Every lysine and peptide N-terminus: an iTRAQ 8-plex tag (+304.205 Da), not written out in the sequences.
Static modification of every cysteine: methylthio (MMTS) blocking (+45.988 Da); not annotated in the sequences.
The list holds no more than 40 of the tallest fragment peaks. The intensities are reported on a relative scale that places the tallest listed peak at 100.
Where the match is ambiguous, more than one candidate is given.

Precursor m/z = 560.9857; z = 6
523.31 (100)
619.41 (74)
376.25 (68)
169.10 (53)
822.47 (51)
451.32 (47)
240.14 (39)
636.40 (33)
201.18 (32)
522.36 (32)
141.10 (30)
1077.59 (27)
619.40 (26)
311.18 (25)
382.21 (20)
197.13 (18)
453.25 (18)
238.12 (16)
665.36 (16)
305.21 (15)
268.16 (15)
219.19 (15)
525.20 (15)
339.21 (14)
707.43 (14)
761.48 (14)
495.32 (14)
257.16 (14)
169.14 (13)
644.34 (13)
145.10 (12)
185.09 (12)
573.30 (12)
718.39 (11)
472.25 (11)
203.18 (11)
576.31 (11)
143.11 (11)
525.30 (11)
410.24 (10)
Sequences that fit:
- AFLADPSAFVAAAPVAAATTAAPAAAAAPAK [probable]
Mods: only the fixed ones; Elemental formula: C140[13C]14H246N38[15N]2O43; Theoretical neutral mass: 3359.8703 Da; Share of listed intensity explained: 61%; Bond coverage: 10 of 30; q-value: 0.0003; Protein: Large ribosomal subunit protein uL10 (RPLP0, P05388); Position in protein: 267-297; Measured neutral mass: 3359.871 Da; Stretches of unproven order: P6-A8, F9-A26
Annotated peaks: int AP 169.10, int AAP 240.14, cleaved tag 305.21, b1 376.25, int PAAAA 382.21, int PVAAA 410.24, y1 451.32, a2 495.32, y2 522.36, b2 523.31, y3 619.41, b3 636.40, b4 707.43, y5 761.48, b5 822.47, b8 1077.59

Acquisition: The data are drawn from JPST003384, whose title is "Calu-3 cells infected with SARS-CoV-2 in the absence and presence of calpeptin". Organism of origin: Homo sapiens. The digest was prepared with trypsin. Note that the instrument was TripleTOF 5600.